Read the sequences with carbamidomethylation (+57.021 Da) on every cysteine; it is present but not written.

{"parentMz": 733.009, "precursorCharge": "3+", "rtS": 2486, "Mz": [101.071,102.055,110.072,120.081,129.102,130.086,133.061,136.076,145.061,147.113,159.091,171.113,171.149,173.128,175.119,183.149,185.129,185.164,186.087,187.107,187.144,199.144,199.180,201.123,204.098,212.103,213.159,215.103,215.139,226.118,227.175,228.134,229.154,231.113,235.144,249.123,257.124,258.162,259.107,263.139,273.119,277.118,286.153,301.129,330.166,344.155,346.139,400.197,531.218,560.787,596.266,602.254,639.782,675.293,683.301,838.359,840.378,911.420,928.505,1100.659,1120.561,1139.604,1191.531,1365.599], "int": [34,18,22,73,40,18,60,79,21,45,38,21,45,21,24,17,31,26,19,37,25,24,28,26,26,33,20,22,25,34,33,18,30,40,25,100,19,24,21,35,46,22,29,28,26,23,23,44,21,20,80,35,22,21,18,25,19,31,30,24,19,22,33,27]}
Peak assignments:
147.113	y1
675.293	y5
838.359	y6
1191.531	y9
596.266	y9²⁺
639.782	y10²⁺
1365.599	y11
683.301	y11²⁺
277.118	b2
129.102	y1-H2O
130.086	y1-NH3
259.107	b2-H2O
346.139	b3-H2O
531.218	b5-H2O
602.254	b6-H2O
102.055	a1
249.123	a2
257.124	GQA internal
273.119	SGQ internal
344.155	SGQA internal
101.071	imm(Q)
110.072	imm(H)
120.081	imm(F)
136.076	imm(Y)
Putative peptide: EFSGQALVSSPQQYMEMHK
Match probability: 90%
Calculated monoisotopic mass: 2195.9980 Da
Intensity explained: 44%
Bonds covered: 7 of 18
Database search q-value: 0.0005
Precursor neutral mass: 2196.005 Da

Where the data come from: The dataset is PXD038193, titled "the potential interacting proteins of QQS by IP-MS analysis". organism=Arabidopsis thaliana. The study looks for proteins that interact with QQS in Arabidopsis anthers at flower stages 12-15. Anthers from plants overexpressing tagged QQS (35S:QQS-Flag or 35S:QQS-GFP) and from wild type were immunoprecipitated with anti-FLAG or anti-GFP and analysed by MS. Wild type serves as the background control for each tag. The protease used was trypsin. MS instrument: LTQ | fragmentation: HCD.